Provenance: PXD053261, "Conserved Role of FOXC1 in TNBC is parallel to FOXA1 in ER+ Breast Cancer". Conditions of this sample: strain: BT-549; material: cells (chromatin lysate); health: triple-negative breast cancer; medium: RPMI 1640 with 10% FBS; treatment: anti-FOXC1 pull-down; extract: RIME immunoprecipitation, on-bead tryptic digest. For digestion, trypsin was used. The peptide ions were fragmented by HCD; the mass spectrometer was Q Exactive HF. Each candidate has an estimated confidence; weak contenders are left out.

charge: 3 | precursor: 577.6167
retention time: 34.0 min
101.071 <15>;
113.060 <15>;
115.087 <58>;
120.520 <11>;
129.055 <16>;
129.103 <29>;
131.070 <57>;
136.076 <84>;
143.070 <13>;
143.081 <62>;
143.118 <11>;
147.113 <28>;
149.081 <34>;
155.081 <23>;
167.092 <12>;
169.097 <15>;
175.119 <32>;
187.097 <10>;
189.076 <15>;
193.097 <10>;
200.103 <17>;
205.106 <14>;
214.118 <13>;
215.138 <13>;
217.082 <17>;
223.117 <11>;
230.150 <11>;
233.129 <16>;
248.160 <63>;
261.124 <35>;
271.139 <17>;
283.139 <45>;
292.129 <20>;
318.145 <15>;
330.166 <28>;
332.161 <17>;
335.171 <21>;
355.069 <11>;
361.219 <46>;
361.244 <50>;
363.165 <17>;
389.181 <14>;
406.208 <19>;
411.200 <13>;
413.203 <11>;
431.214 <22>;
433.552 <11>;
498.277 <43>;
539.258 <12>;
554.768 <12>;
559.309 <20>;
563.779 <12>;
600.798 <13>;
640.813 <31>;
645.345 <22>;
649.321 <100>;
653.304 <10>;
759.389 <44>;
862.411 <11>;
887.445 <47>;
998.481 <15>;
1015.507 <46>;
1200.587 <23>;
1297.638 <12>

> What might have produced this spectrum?
AAAGYPGQQQNFHSVR
Estimated probability: 99%

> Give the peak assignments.
imm(Q) (101.071) | a2 (115.087) | imm(Y) (136.076) | b2 (143.081) | PG internal (155.081) | y1 (175.119) | AAG internal (200.103) | b3 (214.118) | YP-CO internal (233.129) | YP internal (261.124) | b4 (271.139) | PGQ internal (283.139) | AGY internal (292.129) | GYP internal (318.145) | y3 (361.219) | AAGY internal (363.165) | AGYP internal (389.181) | PGQQ internal (411.200) | y4 (498.277) | PGQQQ internal (539.258) | y10²⁺ (600.798) | y11-NH3²⁺ (640.813) | y5 (645.345) | y11²⁺ (649.321) | y6 (759.389) | y7 (887.445) | y8-NH3 (998.481) | y8 (1015.507) | y10 (1200.587) | y11 (1297.638)

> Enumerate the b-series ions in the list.
b2, b3 and b4.